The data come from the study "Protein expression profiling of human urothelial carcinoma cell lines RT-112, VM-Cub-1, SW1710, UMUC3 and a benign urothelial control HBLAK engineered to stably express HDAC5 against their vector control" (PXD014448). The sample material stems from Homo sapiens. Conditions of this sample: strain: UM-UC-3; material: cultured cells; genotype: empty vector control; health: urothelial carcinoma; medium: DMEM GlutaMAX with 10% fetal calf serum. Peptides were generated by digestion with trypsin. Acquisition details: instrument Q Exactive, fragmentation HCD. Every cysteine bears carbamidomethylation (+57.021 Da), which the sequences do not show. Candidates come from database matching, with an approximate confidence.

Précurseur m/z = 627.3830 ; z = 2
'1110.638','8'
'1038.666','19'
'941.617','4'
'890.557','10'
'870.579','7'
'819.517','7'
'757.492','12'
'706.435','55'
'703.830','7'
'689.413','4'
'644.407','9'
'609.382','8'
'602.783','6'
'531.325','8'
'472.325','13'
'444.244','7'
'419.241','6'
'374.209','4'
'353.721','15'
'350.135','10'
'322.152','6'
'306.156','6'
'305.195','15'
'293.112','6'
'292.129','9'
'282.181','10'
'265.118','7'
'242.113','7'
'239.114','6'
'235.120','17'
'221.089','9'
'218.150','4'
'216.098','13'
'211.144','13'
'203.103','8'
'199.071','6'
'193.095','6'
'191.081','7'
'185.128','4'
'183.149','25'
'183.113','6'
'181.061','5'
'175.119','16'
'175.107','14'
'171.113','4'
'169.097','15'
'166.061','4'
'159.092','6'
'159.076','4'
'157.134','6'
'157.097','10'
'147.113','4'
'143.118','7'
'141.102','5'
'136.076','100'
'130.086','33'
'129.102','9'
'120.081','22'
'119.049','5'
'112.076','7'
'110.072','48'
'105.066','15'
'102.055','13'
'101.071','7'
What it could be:
1. SQPAILLLTAAR (prob. 90%)
Modified residues: none
Calculated monoisotopic mass: 1252.7503 Da
Precursor mass error: +0.9 ppm
Bonds covered: 7 of 11
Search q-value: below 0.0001
From protein: Torsin-1A-interacting protein 1 (TOR1AIP1, Q5JTV8)
Protein's organism: Homo sapiens
Residues whose order the peaks leave open: S1-Q2, L8-A11
Marked peaks: 101.071 (imm(Q)); 175.119 (y1); 199.071 (b2-17); 216.098 (b2); 531.325 (y5); 644.407 (y6); 757.492 (y7); 870.579 (y8); 941.617 (y9); 1038.666 (y10)